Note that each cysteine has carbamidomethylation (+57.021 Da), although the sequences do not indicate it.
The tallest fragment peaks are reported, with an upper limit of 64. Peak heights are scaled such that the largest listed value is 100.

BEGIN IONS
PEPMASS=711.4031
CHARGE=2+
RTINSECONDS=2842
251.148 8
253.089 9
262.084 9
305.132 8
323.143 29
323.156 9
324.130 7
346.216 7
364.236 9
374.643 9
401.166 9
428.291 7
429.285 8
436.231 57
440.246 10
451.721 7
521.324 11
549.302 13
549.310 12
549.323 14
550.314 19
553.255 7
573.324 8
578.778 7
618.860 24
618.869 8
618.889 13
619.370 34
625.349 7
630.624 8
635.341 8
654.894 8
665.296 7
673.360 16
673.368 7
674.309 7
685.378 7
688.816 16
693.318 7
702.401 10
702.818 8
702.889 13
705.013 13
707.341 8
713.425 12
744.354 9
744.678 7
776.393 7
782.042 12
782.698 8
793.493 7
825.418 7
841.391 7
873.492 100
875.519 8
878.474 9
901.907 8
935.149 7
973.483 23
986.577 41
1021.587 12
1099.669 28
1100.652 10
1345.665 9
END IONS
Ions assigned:
* 873.492 = y9
* 986.577 = y10
* 1099.669 = y11
* 618.860 = y12(2+)
* 323.143 = b3
* 436.231 = b4
* 549.310 = b5
* 305.132 = b3-18
* 702.401 = precursor-18(2+)
* 702.889 = precursor-17(2+)
* 364.236 = int. HII
Putative peptide: NAHIIPFVAGIGGR [0.90]
Error: -1.6 ppm
From protein: Ketoisovalerate oxidoreductase subunit VorA (NEF87_002421, A0ABY6HRK0)
Stretches of unproven order: N1-A2, P6-R14

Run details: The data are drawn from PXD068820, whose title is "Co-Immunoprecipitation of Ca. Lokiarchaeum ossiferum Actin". Sampled organism(s): Candidatus Lokiarchaeum ossiferum. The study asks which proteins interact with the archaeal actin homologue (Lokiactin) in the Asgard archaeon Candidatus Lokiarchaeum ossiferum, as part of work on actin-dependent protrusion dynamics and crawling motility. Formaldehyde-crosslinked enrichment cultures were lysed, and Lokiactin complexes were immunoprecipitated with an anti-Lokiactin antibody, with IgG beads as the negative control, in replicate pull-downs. Sample conditions: material: formaldehyde-crosslinked cell lysate; treatment: IgG beads (control); extract: immunoprecipitation, on-bead digest. Digestion of the proteins employed trypsin. Spectra were acquired on timsTOF HT.